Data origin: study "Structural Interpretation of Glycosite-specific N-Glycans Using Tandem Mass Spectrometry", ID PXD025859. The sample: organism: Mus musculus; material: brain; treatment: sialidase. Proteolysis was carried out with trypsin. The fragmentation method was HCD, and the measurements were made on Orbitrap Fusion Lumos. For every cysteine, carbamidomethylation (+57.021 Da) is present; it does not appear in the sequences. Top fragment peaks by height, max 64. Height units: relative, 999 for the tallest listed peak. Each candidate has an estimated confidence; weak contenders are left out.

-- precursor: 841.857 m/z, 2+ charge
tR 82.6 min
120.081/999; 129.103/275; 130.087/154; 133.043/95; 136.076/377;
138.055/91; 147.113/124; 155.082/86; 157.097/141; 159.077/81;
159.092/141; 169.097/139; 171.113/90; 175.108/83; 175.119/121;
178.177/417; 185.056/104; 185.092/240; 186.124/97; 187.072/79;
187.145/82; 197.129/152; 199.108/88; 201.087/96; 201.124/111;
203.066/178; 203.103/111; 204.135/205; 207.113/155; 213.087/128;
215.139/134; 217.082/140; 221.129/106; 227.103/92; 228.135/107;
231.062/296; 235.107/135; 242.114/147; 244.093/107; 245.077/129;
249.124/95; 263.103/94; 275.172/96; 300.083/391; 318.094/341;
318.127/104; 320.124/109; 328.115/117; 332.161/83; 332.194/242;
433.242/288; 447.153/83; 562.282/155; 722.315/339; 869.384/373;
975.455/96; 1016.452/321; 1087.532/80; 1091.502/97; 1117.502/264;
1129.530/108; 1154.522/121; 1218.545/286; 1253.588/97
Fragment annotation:
147.113	y1+
204.135	y2+
275.172	y3+
332.194	y4+
433.242	y5+
562.282	y6+
722.315	y7+
869.384	y8+
1016.452	y9+
1117.502	y10+
1218.545	y11+
231.062	b2+
318.094	b3+
129.103	y1-H2O+
130.087	y1-NH3+
186.124	y2-H2O+
300.083	b3-H2O+
447.153	b4-H2O+
203.066	a2+
159.077	TG internal
175.108	TT-CO internal
185.092	TT-H2O internal
203.103	TT internal
207.113	SF-CO internal
221.129	FT-CO internal
235.107	SF internal
249.124	FT internal
120.081	imm F
133.043	imm C(cam)
Putative IDs: {"DDSFTTFFCETGAGK": "99%"}
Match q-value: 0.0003; Peptide ends: one end was not made by the enzyme